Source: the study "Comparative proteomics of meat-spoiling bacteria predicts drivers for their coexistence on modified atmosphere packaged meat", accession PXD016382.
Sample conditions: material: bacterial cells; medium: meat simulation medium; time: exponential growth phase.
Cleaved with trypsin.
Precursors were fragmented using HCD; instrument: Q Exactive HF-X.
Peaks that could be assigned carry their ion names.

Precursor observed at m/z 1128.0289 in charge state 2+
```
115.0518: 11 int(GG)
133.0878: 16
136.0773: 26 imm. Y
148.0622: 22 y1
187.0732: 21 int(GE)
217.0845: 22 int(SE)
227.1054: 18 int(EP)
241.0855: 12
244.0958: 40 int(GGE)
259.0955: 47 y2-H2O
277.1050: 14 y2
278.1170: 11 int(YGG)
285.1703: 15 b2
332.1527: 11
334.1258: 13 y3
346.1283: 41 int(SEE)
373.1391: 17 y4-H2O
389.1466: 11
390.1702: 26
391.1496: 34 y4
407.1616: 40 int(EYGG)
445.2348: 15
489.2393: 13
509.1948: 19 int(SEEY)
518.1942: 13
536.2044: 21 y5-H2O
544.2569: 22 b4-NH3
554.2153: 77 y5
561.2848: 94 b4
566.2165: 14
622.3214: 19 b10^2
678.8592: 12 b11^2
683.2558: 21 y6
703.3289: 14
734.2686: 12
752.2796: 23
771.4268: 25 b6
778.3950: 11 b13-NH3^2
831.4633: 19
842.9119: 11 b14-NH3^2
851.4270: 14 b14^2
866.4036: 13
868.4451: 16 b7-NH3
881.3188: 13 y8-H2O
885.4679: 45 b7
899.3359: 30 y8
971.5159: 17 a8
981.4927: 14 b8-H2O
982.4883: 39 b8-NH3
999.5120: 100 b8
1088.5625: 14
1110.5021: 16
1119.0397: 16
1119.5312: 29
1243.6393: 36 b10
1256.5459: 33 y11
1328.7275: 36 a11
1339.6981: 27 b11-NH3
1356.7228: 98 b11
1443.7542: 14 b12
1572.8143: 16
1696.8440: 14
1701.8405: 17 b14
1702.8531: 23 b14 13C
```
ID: QRFEPLNNPFISEEYGGEE
Match probability: 99%
Alternatives: n/a
Modified residues: none | Monoisotopic mass: 2254.0178 Da | Mass error: +11.3 ppm | From protein: Polyphosphate kinase (ppk, A0A9Q3SWY4) | Position in protein: 696-714 | Species: Leuconostoc gasicomitatum | Measured neutral mass: 2254.043 Da | Order not fixed by the main ion series: Q1-R2, F3-E4, P5-L6, P9-F10